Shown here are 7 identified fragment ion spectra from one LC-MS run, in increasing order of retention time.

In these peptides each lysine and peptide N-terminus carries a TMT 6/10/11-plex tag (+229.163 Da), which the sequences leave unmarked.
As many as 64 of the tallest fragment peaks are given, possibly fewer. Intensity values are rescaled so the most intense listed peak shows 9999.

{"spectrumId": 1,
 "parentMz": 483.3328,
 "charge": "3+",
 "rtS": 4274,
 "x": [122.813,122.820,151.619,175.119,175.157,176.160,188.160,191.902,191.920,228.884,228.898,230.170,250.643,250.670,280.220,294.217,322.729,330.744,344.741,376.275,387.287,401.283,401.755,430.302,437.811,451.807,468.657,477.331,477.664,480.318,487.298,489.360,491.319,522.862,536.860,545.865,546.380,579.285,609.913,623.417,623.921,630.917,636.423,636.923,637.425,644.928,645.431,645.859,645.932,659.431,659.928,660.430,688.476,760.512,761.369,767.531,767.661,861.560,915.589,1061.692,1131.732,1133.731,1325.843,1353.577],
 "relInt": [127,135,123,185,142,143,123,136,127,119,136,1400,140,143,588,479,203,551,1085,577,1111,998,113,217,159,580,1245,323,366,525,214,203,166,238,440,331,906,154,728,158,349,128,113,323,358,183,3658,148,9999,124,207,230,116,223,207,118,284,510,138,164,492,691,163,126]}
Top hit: KTITGLK
Match probability: 99%
Marked peaks:
tag ion: 230.170
b1(2+): 294.217
b2(2+): 344.741
y1: 376.275
b3(2+): 401.283
b4(2+): 451.807
precursor-18(3+): 477.331
precursor-18(3+)+i: 477.664
b5(2+): 480.318
y2: 489.360
b6(2+): 536.860
y3: 546.380
b2: 688.476
y5: 760.512
y6: 861.560

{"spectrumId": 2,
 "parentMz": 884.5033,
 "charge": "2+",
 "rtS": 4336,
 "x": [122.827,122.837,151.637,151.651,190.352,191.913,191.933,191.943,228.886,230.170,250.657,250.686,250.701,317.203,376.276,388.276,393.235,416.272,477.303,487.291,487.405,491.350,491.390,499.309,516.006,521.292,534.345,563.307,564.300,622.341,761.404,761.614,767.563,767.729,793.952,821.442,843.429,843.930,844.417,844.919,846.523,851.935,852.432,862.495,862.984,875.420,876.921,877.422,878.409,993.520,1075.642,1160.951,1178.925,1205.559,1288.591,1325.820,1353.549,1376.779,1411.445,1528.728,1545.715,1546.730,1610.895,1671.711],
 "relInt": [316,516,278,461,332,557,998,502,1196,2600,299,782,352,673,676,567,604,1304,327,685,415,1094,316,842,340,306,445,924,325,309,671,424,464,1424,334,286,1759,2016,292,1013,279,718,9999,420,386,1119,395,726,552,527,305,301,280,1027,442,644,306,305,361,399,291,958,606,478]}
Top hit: YQTAQTALQTGK
Match probability: 90%
Marked peaks:
tag ion: 230.170
y1: 376.276
b1: 393.235
y2-17: 416.272
b2: 521.292
y3: 534.345
b3: 622.341
b5: 821.442
y6: 846.523
b7: 993.520
y8: 1075.642

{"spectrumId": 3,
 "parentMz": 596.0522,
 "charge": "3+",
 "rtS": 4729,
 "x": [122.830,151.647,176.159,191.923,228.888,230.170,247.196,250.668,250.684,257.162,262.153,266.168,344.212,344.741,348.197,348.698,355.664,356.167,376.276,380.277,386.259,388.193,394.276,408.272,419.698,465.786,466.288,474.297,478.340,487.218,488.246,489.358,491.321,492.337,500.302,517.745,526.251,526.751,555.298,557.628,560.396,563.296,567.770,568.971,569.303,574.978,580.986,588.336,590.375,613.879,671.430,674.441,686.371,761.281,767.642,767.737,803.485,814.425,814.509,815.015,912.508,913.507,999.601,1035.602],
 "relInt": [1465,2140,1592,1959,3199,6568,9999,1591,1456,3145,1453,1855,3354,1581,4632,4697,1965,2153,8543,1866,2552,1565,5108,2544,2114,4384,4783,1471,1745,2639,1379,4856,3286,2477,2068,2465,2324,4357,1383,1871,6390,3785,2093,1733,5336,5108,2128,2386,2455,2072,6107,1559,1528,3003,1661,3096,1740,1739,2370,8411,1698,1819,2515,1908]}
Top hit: TKVPVENALK
Match probability: 99%
Marked peaks:
tag ion: 230.170
b2(2+): 344.741
y1: 376.276
b3(2+): 394.276
y2: 489.358
b5(2+): 492.337
y7(2+): 500.302
y3: 560.396
precursor-17(3+): 590.375
b7(2+): 613.879
y4: 674.441
y5: 803.485
y7: 999.601

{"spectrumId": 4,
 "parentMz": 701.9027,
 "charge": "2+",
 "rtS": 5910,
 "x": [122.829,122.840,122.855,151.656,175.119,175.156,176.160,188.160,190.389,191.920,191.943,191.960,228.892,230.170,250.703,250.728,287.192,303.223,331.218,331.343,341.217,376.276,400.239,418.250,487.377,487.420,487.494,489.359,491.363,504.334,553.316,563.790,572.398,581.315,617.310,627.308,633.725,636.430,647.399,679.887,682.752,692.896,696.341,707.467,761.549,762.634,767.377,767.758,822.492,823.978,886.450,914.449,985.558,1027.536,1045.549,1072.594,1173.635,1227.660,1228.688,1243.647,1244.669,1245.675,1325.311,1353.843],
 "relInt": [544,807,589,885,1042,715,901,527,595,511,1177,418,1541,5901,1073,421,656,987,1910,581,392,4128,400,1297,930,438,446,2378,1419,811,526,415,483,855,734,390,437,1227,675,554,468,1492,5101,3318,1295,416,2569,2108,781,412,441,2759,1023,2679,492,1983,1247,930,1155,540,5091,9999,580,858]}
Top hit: TSYDAFIK
Match probability: 99%
Marked peaks:
tag ion: 230.170
a1: 303.223
b1: 331.218
y1: 376.276
b2-18: 400.239
b2: 418.250
y2: 489.359
a3: 553.316
b3: 581.315
y3: 636.430
precursor-18(2+): 692.896
b4: 696.341
y4: 707.467
b5: 767.377
y5: 822.492
a6: 886.450
b6: 914.449
y6: 985.558
b7: 1027.536
y7: 1072.594

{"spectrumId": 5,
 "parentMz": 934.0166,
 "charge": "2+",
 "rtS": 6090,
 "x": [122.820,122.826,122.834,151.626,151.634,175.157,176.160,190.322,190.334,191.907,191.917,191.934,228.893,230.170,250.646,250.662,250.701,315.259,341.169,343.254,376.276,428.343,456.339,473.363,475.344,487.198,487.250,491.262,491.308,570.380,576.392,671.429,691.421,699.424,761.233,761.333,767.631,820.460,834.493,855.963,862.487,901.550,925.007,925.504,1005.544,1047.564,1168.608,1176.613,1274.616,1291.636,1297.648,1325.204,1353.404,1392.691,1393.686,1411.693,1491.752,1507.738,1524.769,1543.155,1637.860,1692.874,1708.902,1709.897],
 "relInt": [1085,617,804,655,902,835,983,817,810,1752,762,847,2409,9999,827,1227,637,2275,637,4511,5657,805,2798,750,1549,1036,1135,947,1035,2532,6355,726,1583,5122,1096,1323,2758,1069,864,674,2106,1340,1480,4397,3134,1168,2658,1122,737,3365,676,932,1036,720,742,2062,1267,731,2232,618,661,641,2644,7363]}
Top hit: LLNEYANEDTVK
Match probability: 99%
Marked peaks:
tag ion: 230.170
a1: 315.259
b1: 343.254
y1: 376.276
a2: 428.343
b2: 456.339
y2: 475.344
b3: 570.380
y3: 576.392
a4: 671.429
y4: 691.421
b4: 699.424
y5: 820.460
a5: 834.493
b5: 862.487
precursor-18(2+): 925.007
precursor-17(2+): 925.504
y7: 1005.544
b7: 1047.564
y8: 1168.608
b8: 1176.613
b9-17: 1274.616
b9: 1291.636
y9: 1297.648
b10: 1392.691
y10-18: 1393.686
y10: 1411.693
b11: 1491.752
y11-17: 1507.738
y11: 1524.769

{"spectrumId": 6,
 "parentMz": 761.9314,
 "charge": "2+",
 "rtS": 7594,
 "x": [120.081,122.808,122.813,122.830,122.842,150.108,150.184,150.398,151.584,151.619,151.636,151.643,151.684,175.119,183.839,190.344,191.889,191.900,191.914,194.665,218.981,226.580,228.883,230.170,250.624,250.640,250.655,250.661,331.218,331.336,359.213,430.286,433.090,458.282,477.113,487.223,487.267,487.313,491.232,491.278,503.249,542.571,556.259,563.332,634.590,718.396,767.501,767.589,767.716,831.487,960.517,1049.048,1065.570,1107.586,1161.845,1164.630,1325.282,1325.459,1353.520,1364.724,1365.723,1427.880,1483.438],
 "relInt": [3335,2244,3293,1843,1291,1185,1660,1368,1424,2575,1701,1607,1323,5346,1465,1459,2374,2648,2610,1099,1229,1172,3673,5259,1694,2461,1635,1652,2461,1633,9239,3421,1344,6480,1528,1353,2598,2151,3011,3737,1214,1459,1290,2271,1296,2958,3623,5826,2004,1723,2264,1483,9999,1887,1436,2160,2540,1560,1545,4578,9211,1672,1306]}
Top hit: EVPYIEFIQR
Match probability: 99%
Marked peaks:
immonium F: 120.081
y1: 175.119
tag ion: 230.170
a1: 331.218
b1: 359.213
a2: 430.286
b2: 458.282
int. PYIE: 503.249
y4: 563.332
b4: 718.396
b5: 831.487
b6: 960.517
y8: 1065.570
b7: 1107.586
y9: 1164.630

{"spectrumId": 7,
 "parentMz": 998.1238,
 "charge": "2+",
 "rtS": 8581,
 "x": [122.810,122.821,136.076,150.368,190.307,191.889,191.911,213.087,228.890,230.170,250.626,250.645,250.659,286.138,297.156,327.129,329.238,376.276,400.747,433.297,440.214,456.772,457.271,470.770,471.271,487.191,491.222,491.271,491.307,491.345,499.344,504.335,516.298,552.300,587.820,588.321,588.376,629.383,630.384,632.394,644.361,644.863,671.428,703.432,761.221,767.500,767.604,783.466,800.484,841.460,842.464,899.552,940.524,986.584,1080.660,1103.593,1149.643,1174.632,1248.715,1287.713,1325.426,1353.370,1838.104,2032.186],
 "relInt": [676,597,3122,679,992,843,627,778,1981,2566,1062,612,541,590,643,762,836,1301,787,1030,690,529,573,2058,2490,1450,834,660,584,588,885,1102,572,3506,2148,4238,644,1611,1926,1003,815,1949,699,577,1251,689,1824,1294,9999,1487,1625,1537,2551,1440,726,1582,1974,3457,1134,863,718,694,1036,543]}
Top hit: VGITAGPAAIIQQIGK
Match probability: 90%
Marked peaks:
tag ion: 230.170
b1: 329.238
y1: 376.276
y2: 433.297
b3: 499.344
b5: 671.428
b10: 1080.660

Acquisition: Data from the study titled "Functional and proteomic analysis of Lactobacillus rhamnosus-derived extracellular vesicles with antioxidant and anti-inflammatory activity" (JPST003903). The sample derives from Lacticaseibacillus rhamnosus. Sample conditions: strain: BS-Pro-8 (KCTC 15876BP); material: bacterial vesicles (extracellular vesicles and cell-derived vesicles, pooled); method: TMT 6-plex, nano-LC C18, Orbitrap Exploris 480; tmt channels: extracellular vesicles and cell-derived vesicles. The digesting enzyme was trypsin. MS2 fragmentation method: HCD.